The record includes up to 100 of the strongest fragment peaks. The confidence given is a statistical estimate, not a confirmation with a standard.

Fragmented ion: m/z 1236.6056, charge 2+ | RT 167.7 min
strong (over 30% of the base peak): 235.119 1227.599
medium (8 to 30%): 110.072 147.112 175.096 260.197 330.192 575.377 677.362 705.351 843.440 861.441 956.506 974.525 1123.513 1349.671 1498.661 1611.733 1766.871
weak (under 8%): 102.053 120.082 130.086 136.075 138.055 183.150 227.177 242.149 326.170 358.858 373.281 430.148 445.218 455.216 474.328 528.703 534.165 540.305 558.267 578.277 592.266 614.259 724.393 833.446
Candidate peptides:
1. HPLDELGVLC(+45.99)PTGC(+45.99)ELQTTLLK - 99%
Modified residues: methylthio (MMTS) blocking on C10 and methylthio (MMTS) blocking on C14
Molecular formula: C106H178N26O33S4
Theoretical neutral mass: 2471.1932 Da
Precursor mass error: +1.4 ppm
Share of listed intensity explained: 81%
Bond coverage: 11 of 21
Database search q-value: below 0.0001
Source protein: Fibrinogen beta chain (FGB, Q02020)
Location: 71-92
Measured neutral mass: 2471.197 Da
Explained peaks: imm(E) 102.053, imm(H) 110.072, y1-NH3 130.086, y1 147.112, b2 235.119, LQ internal 242.149, y2 260.197, PLD internal 326.170, b3-H2O 330.192, y3 373.281, b4-H2O 445.218, y4 474.328, PTGC(+45.99)E internal 534.165, y5 575.377, b5 592.266, a6 677.362, b6 705.351, a8 833.446, b8-H2O 843.440, b8 861.441, b9-H2O 956.506, b9 974.525, b10 1123.513, precursor-H2O^2 1227.599, y12 1349.671, y13 1498.661, y14 1611.733

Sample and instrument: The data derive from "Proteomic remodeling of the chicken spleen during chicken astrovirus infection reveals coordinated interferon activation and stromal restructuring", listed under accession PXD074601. Source organism: Gallus gallus. The sample: strain: specific-pathogen-free White Leghorn; material: spleen; time: 4 days post-infection. Protease used: trypsin. Instrument used: Q Exactive.